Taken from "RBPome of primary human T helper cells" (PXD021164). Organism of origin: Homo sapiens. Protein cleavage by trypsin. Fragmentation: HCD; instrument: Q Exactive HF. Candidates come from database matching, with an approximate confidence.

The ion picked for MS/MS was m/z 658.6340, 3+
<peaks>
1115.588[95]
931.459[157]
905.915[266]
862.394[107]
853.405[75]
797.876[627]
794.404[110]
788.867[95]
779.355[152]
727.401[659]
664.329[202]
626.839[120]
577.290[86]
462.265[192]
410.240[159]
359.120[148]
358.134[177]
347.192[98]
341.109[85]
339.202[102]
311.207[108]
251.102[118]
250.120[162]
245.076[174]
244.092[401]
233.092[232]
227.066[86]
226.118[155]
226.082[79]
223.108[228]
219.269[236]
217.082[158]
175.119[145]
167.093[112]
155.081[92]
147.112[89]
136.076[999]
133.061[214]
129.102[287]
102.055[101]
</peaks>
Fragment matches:
175.12: y1
462.27: y4
577.29: y5
664.33: y6
779.36: y7
797.88: y14(2+)
862.39: y15(2+)
905.92: y16(2+)
251.10: b2
788.87: y14-H2O(2+)
853.41: y15-H2O(2+)
233.09: b2-H2O
223.11: a2
217.08: internal SE
102.06: imm. E
136.08: imm. Y
Match: YSEPRPW[Trp->Kynurenin]SSTDSDSSLR (80%)